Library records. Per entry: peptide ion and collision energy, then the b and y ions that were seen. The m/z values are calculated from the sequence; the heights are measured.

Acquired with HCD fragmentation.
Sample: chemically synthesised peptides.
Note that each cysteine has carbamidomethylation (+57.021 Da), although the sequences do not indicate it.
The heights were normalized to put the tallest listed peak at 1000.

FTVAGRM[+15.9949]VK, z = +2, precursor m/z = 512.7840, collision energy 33
147.113  200 y1+, 246.181  50 y2+, 249.123  770 b2+, 303.673  10 y5++, 339.192  190 y6++, 348.192  50 b3+, 388.726  610 y7++, 390.197  30 b7++,
393.217  30 y3+, 419.229  30 b4+, 439.250  590 y8++, 606.339  440 y5+, 632.352  50 b6+, 677.376  1000 y6+, 776.445  750 y7+, 779.387  40 b7+,
877.492  220 y8+

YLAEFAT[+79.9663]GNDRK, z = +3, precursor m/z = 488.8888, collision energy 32
147.113  410 y1+, 152.111  50 y2++, 277.155  690 b2+, 295.156  70 y5++, 303.214  400 y2+, 494.716  250 y8++, 532.284  130 y4+, 589.305  1000 y5+,
594.756  290 y10++, 988.425  130 y8+

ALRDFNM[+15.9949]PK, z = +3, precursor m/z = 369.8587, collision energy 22
147.113  40 y1+, 171.118  20 b3++, 185.128  50 b2+, 228.632  60 b4++, 244.166  250 y2+, 253.126  10 y4++, 302.166  20 b5++, 326.660  20 y5++,
341.230  20 b3+, 359.188  60 b6++, 391.201  160 y3+, 432.705  30 b7++, 456.257  130 b4+, 462.224  720 y7++, 505.244  200 y4+, 518.766  1000 y8++,
603.325  80 b5+, 652.312  30 y5+, 717.368  70 b6+

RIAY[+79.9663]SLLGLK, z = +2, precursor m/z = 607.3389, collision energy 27
147.113  750 y1+, 260.197  220 y2+, 270.192  210 b2+, 317.218  750 y3+, 430.302  200 y4+, 449.233  70 b7++, 472.746  70 y8++, 477.744  210 b8++,
671.291  90 b5+, 784.375  390 b6+, 897.459  740 b7+, 944.485  300 y8+, 954.481  1000 b8+, 1067.565  950 b9+

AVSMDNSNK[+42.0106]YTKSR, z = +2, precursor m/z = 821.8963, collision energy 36
171.113  1000 b2+, 175.119  150 y1+, 258.145  740 b3+, 262.151  590 y2+, 390.246  280 y3+, 491.294  790 y4+, 654.357  710 y5+, 824.462  270 y6+,
938.505  670 y7+, 1025.537  980 y8+, 1139.580  980 y9+, 1254.607  970 y10+, 1472.680  810 y12+